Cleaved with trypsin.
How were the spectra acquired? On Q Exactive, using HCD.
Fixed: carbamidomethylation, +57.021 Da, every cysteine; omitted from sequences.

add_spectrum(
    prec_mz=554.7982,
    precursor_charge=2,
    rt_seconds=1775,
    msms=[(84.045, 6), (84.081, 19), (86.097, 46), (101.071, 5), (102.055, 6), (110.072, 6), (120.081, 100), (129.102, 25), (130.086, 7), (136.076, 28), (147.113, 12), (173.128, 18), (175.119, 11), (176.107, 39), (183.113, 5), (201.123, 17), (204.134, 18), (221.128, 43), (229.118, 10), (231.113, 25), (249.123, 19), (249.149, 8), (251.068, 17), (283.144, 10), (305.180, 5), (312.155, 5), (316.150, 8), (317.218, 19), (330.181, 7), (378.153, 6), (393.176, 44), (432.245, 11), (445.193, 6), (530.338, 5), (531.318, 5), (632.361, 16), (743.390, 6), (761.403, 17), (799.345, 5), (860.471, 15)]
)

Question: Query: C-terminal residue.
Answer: Lysine (K).

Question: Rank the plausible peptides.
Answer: FTVETVDIGK [0.99]

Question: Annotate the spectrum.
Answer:
ion	m/z
imm E-H2O	84.045
imm K-NH3	84.081
imm L/I	86.097
imm E	102.055
imm F	120.081
y1-H2O	129.102
y1-NH3	130.086
y1	147.113
int. TV-CO	173.128
int. TV-H2O	183.113
int. TV	201.123
y2	204.134
a2	221.128
int. VE	229.118
b2-H2O	231.113
b2	249.123
int. TVD	316.150
y3	317.218
b3-H2O	330.181
y4	432.245
int. ETVD	445.193
y5	531.318
y6	632.361
y7-H2O	743.390
y7	761.403
y8	860.471

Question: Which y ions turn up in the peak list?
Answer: y1, y2, y3, y4, y5, y6, y7 and y8.

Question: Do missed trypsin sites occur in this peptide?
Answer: No, none.

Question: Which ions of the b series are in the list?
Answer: b2.

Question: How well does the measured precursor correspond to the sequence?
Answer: Computed m/z 554.7979, giving +0.6 ppm error.